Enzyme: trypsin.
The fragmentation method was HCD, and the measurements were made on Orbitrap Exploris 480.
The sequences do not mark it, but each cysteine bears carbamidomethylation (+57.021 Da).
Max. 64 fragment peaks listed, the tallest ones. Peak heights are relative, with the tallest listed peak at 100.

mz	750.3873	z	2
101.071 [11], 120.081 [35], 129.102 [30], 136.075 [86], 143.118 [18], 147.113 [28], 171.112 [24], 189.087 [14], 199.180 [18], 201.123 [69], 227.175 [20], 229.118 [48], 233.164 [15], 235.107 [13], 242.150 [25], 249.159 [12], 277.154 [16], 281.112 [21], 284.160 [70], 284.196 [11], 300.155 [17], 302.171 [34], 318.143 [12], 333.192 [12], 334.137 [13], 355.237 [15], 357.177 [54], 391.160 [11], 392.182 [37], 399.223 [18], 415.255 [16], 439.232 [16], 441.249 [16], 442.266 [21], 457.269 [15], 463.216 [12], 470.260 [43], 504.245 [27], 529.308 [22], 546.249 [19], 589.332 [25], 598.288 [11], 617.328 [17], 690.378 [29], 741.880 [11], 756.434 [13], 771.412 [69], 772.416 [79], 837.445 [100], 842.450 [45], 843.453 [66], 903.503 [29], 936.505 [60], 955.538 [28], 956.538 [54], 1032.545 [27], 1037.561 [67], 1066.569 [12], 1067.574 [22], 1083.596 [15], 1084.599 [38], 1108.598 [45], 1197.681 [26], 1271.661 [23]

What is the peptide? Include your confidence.
1) DIYATVFTNASGIK (confident)

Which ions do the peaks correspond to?
147.113: y1
589.332: y6
690.378: y7
837.445: y8
936.505: y9
1037.561: y10
1108.598: y11
1271.661: y12
229.118: b2
392.182: b3
463.216: b4
129.102: y1-H2O
201.123: a2
741.880: p-NH3²⁺
120.081: immonium F
136.075: immonium Y
Probable second peptide in the scan: STILQLAPQNVWK (2+, m/z 749.42): b2 189.087, b3 302.171, y2 333.192, b4 415.255, y6 771.412, y7 842.450, y8 955.538, y9 1083.596